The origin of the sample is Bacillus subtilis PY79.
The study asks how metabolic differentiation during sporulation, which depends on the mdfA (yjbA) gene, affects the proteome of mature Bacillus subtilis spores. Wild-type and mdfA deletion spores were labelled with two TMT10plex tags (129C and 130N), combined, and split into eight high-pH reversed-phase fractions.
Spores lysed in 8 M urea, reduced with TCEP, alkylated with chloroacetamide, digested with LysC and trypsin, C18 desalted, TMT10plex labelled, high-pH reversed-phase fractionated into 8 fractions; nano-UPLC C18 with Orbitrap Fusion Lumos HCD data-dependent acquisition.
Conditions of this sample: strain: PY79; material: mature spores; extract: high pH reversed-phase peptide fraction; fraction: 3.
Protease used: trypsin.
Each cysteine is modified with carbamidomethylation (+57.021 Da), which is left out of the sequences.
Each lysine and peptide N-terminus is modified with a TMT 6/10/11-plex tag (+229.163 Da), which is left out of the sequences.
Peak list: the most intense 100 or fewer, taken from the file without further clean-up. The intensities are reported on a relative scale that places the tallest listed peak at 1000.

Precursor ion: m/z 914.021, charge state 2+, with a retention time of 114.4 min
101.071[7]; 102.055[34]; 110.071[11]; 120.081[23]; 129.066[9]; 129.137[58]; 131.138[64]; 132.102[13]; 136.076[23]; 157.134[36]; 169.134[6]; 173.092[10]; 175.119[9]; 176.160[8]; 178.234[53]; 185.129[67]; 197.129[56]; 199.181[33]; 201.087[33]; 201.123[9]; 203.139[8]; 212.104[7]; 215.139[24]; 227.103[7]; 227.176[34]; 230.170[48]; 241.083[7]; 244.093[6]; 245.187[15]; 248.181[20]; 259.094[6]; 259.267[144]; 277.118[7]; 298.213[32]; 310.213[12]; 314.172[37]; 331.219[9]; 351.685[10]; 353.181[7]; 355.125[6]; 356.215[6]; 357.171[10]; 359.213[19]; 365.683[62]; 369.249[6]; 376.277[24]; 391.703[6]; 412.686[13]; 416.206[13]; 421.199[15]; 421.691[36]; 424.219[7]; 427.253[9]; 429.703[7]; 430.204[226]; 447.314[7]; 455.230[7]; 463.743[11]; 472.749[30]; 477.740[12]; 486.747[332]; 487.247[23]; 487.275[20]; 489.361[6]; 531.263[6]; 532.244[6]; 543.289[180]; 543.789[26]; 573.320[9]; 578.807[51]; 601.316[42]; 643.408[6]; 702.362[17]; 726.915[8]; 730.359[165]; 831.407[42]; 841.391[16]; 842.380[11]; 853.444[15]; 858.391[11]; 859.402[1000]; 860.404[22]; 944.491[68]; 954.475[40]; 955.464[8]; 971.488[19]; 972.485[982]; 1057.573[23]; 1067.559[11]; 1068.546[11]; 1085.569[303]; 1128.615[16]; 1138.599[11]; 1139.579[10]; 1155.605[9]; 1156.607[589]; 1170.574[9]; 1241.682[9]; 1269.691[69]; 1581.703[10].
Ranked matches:
1. EQNEEILAILAEIL (confidence 99%)
Matched intensity: 70%; Bonds covered: 11 of 13; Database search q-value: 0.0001; Protein match: Histidinol-phosphate aminotransferase (hisC, P17731); Species: Bacillus subtilis; Order taken from the database: L10-E12
Peak labels: 132.102 = y1 | 245.187 = y2 | 359.213 = b1 | 487.275 = b2 | 601.316 = b3 | 730.359 = b4 | 859.402 = b5 | 972.485 = b6 | 1085.569 = b7 | 1156.607 = b8 | 1269.691 = b9 | 227.176 = y2-H2O | 356.215 = y3-H2O | 427.253 = y4-H2O | 841.391 = b5-H2O | 842.380 = b5-NH3 | 954.475 = b6-H2O | 955.464 = b6-NH3 | 1067.559 = b7-H2O | 1068.546 = b7-NH3 | 1138.599 = b8-H2O | 1139.579 = b8-NH3 | 331.219 = a1 | 573.320 = a3 | 702.362 = a4 | 831.407 = a5 | 944.491 = a6 | 1057.573 = a7 | 1128.615 = a8 | 157.134 = LA-CO internal | 173.092 = AE-CO internal | 185.129 = LA internal | 201.087 = AE internal | 241.083 = EE-H2O internal | 244.093 = NE internal | 259.094 = EE internal | 298.213 = ILA internal | 314.172 = LAE internal | 369.249 = AILA internal | 101.071 = imm(Q) | 102.055 = imm(E) | 230.170 = cleaved tag | 129.137 = reporter | 131.138 = reporter | 860.404 = b5 M+1